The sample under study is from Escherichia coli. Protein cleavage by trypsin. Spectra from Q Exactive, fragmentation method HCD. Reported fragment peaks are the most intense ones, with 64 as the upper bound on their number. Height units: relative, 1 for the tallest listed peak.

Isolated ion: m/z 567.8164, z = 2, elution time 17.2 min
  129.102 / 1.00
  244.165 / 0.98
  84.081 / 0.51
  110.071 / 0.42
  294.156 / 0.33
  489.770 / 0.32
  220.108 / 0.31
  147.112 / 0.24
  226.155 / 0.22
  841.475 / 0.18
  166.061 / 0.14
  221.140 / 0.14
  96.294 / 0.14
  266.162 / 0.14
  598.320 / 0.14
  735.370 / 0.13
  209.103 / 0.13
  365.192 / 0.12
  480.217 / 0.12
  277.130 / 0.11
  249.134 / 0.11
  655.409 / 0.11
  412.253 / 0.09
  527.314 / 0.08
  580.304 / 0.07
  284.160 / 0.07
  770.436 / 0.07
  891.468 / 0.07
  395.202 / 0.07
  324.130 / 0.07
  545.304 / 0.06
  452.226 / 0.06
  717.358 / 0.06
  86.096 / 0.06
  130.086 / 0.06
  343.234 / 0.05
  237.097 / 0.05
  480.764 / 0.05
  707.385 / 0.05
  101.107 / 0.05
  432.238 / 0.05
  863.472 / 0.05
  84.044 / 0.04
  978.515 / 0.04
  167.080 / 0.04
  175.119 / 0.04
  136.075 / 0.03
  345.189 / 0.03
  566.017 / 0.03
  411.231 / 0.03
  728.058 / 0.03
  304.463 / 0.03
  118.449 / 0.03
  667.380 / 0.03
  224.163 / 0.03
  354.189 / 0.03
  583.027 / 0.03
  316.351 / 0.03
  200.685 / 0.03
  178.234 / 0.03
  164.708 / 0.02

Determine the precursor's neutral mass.
Result 1133.618 Da; calc: (m/z − 1.00728) × 2.

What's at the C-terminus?
Lysine [K].

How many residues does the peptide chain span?
10 residues in total.

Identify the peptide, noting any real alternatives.
(cam)-VHADKPSVPK - 85%

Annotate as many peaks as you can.
84.081  Imm-K-17
101.107  Imm-K
110.071  Imm-H
129.102  a1
130.086  y1-17
147.112  y1
209.103  internal HA
226.155  y2-18
244.165  y2
266.162  a2
284.160  internal PSV
294.156  b2
324.130  internal HAD
343.234  y3
365.192  b3
412.253  y4-18
452.226  a4
480.217  b4
480.764  y9-18^2
489.770  y9^2
527.314  y5
655.409  y6
770.436  y7
841.475  y8
863.472  a8
891.468  b8